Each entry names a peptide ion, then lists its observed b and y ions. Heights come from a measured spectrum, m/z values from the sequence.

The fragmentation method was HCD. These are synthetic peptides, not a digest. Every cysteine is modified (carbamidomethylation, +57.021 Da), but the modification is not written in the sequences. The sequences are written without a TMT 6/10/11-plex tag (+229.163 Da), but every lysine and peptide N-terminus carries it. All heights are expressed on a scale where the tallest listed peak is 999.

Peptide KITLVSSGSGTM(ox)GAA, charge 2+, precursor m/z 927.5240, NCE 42
161.092 [62] = y2;
218.114 [41] = y3;
365.149 [51] = y4;
587.428 [999] = b1;
594.392 [196] = b7++;
622.903 [330] = b8++;
666.419 [247] = b9++;
694.929 [206] = b10++;
700.512 [391] = b2;
745.453 [82] = b11++;
801.560 [556] = b3;
914.644 [494] = b4;
1013.712 [288] = b5;
1100.744 [124] = b6;
1187.776 [51] = b7;
1244.798 [51] = b8;
1331.830 [31] = b9;
1388.851 [31] = b10

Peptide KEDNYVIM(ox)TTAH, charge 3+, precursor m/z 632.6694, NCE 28
156.077 [999] = y1;
227.114 [240] = y2;
294.218 [13] = b1++;
328.162 [51] = y3;
358.739 [38] = b2++;
416.252 [329] = b3++;
429.209 [25] = y4;
473.274 [38] = b4++;
554.806 [126] = b5++;
576.245 [13] = y5;
604.340 [278] = b6++;
660.882 [240] = b7++;
734.400 [89] = b8++;
784.923 [38] = b9++;
835.447 [38] = b10++;
870.966 [63] = b11++;
1065.503 [13] = y9;
1207.672 [13] = b6

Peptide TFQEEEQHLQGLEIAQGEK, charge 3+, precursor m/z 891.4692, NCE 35
331.218 [140] = b1;
376.276 [430] = y1;
478.286 [150] = b2;
505.318 [80] = y2;
562.340 [470] = y3;
606.345 [250] = b3;
629.799 [410] = b8++;
686.341 [140] = b9++;
690.398 [280] = y4;
735.387 [330] = b4;
750.370 [150] = b10++;
761.435 [539] = y5;
778.881 [140] = b11++;
835.423 [60] = b12++;
864.430 [410] = b5;
874.520 [260] = y6;
899.944 [80] = b13++;
993.473 [569] = b6;
1003.562 [200] = y7;
1116.646 [70] = y8;
1121.531 [999] = b7;
1173.668 [220] = y9;
1258.590 [90] = b8;
1301.726 [130] = y10;
1371.674 [30] = b9;
1414.810 [50] = y11

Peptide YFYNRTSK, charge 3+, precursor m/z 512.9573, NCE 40
360.732 [50] = y4++;
376.276 [889] = y1;
393.234 [719] = b1;
463.308 [909] = y2;
487.258 [140] = b5++;
499.285 [120] = y6++;
537.782 [20] = b6++;
540.302 [999] = b2;
564.355 [679] = y3;
572.819 [240] = y7++;
581.298 [100] = b7++;
703.365 [380] = b3;
1161.589 [30] = b7